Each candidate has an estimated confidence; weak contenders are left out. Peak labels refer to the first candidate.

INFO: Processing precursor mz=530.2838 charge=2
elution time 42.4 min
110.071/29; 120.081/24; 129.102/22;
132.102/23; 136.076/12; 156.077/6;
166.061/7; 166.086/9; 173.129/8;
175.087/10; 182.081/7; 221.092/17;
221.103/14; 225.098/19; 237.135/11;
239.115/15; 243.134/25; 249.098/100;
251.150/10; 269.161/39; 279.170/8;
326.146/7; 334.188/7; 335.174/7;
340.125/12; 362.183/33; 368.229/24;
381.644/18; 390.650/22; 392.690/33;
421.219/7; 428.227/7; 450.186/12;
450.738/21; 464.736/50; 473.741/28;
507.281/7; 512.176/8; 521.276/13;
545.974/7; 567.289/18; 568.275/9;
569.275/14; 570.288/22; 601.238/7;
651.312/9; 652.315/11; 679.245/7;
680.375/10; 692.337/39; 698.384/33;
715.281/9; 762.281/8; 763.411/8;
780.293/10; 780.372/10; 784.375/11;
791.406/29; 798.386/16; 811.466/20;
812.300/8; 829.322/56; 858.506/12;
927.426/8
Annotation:
* 110.071 = H immonium
* 132.102 = y1
* 221.103 = a2
* 237.135 = internal-VH
* 249.098 = b2
* 251.150 = y2-H2O
* 269.161 = y2
* 334.188 = a3
* 362.183 = b3
* 368.229 = y3
* 464.736 = b8^2
* 521.276 = p-H2O^2
* 570.288 = y5
* 680.375 = y6-H2O
* 692.337 = b6
* 698.384 = y6
* 763.411 = a7
* 791.406 = b7
* 811.466 = y7
Possible sequences:
- (-17.03)-QHIKSDVHL, 0.99
Chemical formula: C47H74N14O14 | Precursor mass error: +2.0 ppm | Explained intensity: 46% | Bonds covered: 6 of 8 | Protein match: Helicase-like transcription factor (HLTF, Q14527) | Species: Homo sapiens

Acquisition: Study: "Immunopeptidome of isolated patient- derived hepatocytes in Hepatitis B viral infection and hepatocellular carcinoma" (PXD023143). This one is from Homo sapiens. The sample: extract: HLA-I bound peptides (immunoprecipitation). These are peptides measured without any protease digest. Peptides were fragmented with HCD and the spectra were recorded on Orbitrap Fusion Lumos.